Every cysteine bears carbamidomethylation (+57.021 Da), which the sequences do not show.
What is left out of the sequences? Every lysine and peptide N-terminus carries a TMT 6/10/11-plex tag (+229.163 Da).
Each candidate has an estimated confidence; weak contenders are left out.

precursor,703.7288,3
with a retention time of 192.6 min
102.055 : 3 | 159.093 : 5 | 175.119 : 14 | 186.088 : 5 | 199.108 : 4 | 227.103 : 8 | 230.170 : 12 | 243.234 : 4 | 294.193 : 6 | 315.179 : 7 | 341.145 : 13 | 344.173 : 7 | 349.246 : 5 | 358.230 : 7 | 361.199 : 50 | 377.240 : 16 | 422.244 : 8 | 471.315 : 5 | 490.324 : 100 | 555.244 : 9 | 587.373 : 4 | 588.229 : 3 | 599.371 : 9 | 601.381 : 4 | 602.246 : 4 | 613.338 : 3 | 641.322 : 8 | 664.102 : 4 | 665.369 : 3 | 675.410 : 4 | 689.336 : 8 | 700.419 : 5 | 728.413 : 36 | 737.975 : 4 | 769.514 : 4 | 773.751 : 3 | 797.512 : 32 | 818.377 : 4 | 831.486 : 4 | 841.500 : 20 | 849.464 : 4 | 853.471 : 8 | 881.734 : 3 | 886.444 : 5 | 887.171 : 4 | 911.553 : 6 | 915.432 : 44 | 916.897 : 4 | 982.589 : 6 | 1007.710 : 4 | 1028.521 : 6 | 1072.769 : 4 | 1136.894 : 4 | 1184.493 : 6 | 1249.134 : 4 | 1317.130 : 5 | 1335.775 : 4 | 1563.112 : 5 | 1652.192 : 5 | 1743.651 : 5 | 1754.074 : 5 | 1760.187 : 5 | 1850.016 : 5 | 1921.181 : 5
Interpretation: FLPPLNAVLPENVDWR
Estimated probability: 99%
Molecular formula: C97[13C]4H154N23[15N]O25 | Intensity explained: 60% | Bonds covered: 12 of 15 | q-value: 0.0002
Matched peaks:
102.055 : 3 = E immonium | 159.093 : 5 = W immonium | 175.119 : 14 = y1+ | 186.088 : 5 = NA internal | 199.108 : 4 = PE-CO internal | 227.103 : 8 = PE internal | 230.170 : 12 = whole tag | 243.234 : 4 = unassigned | 294.193 : 6 = unassigned | 315.179 : 7 = unassigned | 341.145 : 13 = PEN internal | 344.173 : 7 = y2-NH3+ | 349.246 : 5 = a1+ | 358.230 : 7 = unassigned | 361.199 : 50 = y2+ | 377.240 : 16 = b1+ | 422.244 : 8 = unassigned | 471.315 : 5 = unassigned | 490.324 : 100 = b2+ | 555.244 : 9 = PENVD internal | 587.373 : 4 = b3+ | 588.229 : 3 = unassigned | 599.371 : 9 = unassigned | 601.381 : 4 = unassigned | 602.246 : 4 = unassigned | 613.338 : 3 = unassigned | 641.322 : 8 = unassigned | 664.102 : 4 = unassigned | 665.369 : 3 = unassigned | 675.410 : 4 = unassigned | 689.336 : 8 = y5+ | 700.419 : 5 = unassigned | 728.413 : 36 = unassigned | 737.975 : 4 = unassigned | 769.514 : 4 = a5+ | 773.751 : 3 = unassigned | 797.512 : 32 = b5+ | 818.377 : 4 = y6+ | 831.486 : 4 = unassigned | 841.500 : 20 = unassigned | 849.464 : 4 = unassigned | 853.471 : 8 = unassigned | 881.734 : 3 = unassigned | 886.444 : 5 = unassigned | 887.171 : 4 = unassigned | 911.553 : 6 = b6+ | 915.432 : 44 = y7+ | 916.897 : 4 = unassigned | 982.589 : 6 = b7+ | 1007.710 : 4 = unassigned | 1028.521 : 6 = y8+ | 1072.769 : 4 = unassigned | 1136.894 : 4 = unassigned | 1184.493 : 6 = unassigned | 1249.134 : 4 = unassigned | 1317.130 : 5 = unassigned | 1335.775 : 4 = unassigned | 1563.112 : 5 = unassigned | 1652.192 : 5 = unassigned | 1743.651 : 5 = unassigned | 1754.074 : 5 = unassigned | 1760.187 : 5 = unassigned | 1850.016 : 5 = unassigned | 1921.181 : 5 = unassigned
Likely also present: QIQELIEAVVLPMTHR, charge 3, m/z 702.74; its peaks: 471.315: b2+, 599.371: b3+, 641.322: y5+, 728.413: b4+, 841.500: b5+, 853.471: y7+

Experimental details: Species of origin: Mytilus galloprovincialis. Experimental condition: material: oocytes; multiplexed conditions: seawater control, DMSO 1.5 M, ethylene glycol 1.5 M, each cryoprotectant with flash freezing or monitored slow freezing; fraction: 7. The protease here was trypsin. The instrument in this experiment was LTQ Orbitrap Elite.